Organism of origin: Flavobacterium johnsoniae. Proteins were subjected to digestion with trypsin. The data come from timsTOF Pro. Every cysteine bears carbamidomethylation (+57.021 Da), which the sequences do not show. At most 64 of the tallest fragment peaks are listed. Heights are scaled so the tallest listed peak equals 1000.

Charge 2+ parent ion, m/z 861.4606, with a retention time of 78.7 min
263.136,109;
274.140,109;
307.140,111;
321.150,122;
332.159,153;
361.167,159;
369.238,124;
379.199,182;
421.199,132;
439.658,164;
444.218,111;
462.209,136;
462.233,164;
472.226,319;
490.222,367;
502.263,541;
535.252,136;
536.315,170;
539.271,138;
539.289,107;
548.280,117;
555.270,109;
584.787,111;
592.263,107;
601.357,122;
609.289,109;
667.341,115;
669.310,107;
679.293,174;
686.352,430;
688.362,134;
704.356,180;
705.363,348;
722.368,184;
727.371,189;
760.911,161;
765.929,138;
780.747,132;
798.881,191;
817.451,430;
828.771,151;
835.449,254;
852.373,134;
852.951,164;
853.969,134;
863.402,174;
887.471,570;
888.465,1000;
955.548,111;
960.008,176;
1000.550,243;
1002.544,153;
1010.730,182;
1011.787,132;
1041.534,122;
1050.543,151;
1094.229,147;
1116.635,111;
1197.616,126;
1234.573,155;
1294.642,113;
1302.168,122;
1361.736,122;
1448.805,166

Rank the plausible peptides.
TTASFTILPEILQCK
Confidence: 99%

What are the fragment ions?
b3 (274.140); y2 (307.140); b4 (361.167); b5-H2O (490.222); y4 (548.280); b6 (609.289); b7-H2O (704.356); b7 (722.368); b8-H2O (817.451); b8 (835.449); p-NH3++ (852.951); y7 (887.471); y8 (1000.550); y11 (1361.736); y12 (1448.805)

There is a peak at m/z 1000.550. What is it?
mz=1000.550; ion=y8; description=the last 8 residues (LPEILQCK), charge 1+

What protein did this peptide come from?
Uncharacterized protein (Fjoh_3640, A5FDS1), residues 17 to 31.

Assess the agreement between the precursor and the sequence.
-0.2 ppm, based on a calculated m/z of 861.4608.